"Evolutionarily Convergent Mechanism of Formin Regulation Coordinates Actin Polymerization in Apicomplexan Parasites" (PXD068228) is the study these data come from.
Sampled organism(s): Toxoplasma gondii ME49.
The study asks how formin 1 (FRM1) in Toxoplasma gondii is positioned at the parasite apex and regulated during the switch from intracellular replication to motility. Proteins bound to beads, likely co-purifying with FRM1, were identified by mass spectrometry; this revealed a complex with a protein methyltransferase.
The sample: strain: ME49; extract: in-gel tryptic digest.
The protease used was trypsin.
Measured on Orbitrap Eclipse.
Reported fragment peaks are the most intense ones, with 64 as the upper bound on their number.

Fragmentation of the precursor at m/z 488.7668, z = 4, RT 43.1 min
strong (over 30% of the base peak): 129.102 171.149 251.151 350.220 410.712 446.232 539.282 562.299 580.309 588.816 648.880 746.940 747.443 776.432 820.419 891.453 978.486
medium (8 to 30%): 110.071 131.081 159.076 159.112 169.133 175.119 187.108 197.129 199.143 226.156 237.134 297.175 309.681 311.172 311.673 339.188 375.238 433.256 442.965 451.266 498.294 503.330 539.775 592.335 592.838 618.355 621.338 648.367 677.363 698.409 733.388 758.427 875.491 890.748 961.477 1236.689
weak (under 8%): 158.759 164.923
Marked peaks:
175.119 y1
375.238 y3
503.330 y4
618.355 y5
309.681 y5 2+
733.388 y6
820.419 y7
410.712 y7 2+
891.453 y8
446.232 y8 2+
978.486 y9
539.282 y10 2+
588.816 y11 2+
251.151 b2
350.220 b3
451.266 b4
580.309 b5
677.363 b6
339.188 b6 2+
776.432 b7
875.491 b8
433.256 b4-H2O
562.299 b5-H2O
758.427 b7-H2O
131.081 int(SA-CO)
159.076 int(SA)
159.112 int(VS-CO)
169.133 int(PV-CO)
171.149 int(VV-CO)
187.108 int(VS)
197.129 int(PV)
199.143 int(VV)
237.134 int(HV)
110.071 immonium H
Potential peptides:
#1 LHVTEPVVVSASDDKTVR, probability 99%
Monoisotopic mass: 1951.0375 Da | Precursor error: +0.3 ppm | Bond coverage: 15 of 17 | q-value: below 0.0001 | Order taken from the database: L1-H2, T16-V17